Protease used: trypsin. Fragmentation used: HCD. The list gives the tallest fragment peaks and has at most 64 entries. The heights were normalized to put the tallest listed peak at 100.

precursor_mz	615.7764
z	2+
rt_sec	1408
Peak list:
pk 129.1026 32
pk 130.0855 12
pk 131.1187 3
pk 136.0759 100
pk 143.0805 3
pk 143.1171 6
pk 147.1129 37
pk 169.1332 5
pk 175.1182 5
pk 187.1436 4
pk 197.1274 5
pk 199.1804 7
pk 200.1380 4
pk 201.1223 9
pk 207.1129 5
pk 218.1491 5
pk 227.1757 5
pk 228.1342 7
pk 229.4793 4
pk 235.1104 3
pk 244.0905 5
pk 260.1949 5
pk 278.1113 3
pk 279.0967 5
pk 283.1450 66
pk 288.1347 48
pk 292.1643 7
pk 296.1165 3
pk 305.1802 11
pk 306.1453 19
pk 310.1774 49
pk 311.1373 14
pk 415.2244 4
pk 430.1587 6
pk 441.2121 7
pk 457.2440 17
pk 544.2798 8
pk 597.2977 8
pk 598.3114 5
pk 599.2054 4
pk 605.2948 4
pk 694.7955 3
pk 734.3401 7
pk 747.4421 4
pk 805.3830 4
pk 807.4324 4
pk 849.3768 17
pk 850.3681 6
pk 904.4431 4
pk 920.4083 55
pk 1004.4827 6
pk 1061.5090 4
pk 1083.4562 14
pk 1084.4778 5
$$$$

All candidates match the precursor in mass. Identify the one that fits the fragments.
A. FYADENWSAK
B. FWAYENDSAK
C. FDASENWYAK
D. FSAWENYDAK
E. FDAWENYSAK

A, i.e. FYADENWSAK. Matching the b and y ions to the spectrum gives 9 for A, 4 for B, 3 for C, 5 for D and 4 for E.

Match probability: 0.99
Peak identities:
129.1026: y1-H2O
130.0855: y1-NH3
136.0759: immonium Y
147.1129: y1
200.1380: y2-H2O
201.1223: y2-NH3
218.1491: y2
244.0905: EN internal
283.1450: a2
305.1802: y3
311.1373: b2
605.2948: y5
734.3401: y6
849.3768: y7
920.4083: y8
1083.4562: y9